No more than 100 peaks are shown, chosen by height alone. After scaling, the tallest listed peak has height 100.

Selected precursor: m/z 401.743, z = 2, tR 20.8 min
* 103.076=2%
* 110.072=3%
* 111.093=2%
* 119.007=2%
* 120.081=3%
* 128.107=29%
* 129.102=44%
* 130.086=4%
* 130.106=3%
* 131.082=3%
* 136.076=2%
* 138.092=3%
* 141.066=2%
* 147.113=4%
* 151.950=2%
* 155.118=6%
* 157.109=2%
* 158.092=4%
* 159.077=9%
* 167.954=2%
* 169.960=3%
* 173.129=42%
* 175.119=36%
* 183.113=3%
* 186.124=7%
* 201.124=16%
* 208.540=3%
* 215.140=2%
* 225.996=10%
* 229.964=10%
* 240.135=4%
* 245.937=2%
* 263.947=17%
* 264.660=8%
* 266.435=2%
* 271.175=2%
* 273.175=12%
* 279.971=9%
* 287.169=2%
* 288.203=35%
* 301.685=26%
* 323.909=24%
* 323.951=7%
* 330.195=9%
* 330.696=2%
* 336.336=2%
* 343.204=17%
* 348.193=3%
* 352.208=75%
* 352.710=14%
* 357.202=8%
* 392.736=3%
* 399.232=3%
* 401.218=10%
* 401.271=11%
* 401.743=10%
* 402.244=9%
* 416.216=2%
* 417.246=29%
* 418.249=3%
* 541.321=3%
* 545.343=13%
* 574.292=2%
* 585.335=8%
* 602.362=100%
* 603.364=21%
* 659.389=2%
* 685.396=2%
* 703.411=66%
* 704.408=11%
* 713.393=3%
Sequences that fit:
* VTGKELR (99%)
Calculated monoisotopic mass: 801.4709 Da; Explained intensity: 70%; Neutral mass: 801.471 Da
Explained peaks: 602.362 -> y_5 | 352.208 -> y_6++ | 703.411 -> y_6 | 173.129 -> a_2 | 175.119 -> y_1 | 288.203 -> y_2 | 417.246 -> y_3 | 301.685 -> y_5++ | 603.364 -> y_5 M+1 | 343.204 -> y_6-H2O++ | 201.124 -> b_2 | 352.710 -> y_6++ M+1 | 545.343 -> y_4 | 273.175 -> y_4++ | 704.408 -> y_6 M+1 | 401.743 -> precursor++ | 402.244 -> precursor++ M+1 | 159.077 -> int. TG | 264.660 -> y_4-NH3++ | 585.335 -> y_5-NH3 | 186.124 -> int. GK | 158.092 -> y_1-NH3 | 240.135 -> b_3-H2O | 399.232 -> y_3-H2O | 183.113 -> b_2-H2O | 392.736 -> precursor-H2O++ | 131.082 -> int. TG-CO | 418.249 -> y_3 M+1 | 416.216 -> int. TGKE | 685.396 -> y_6-H2O | 271.175 -> y_2-NH3 | 287.169 -> int. TGK | 157.109 -> y_1-H2O | 141.066 -> int. TG-H2O

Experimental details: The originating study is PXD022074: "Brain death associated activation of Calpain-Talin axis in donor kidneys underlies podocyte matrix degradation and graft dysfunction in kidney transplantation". organism=Homo sapiens. Experimental condition: run type: fraction series; material: kidney cortex biopsy, pooled; fraction: gel slice 15. The protease used was trypsin. MS instrument: Q Exactive HF.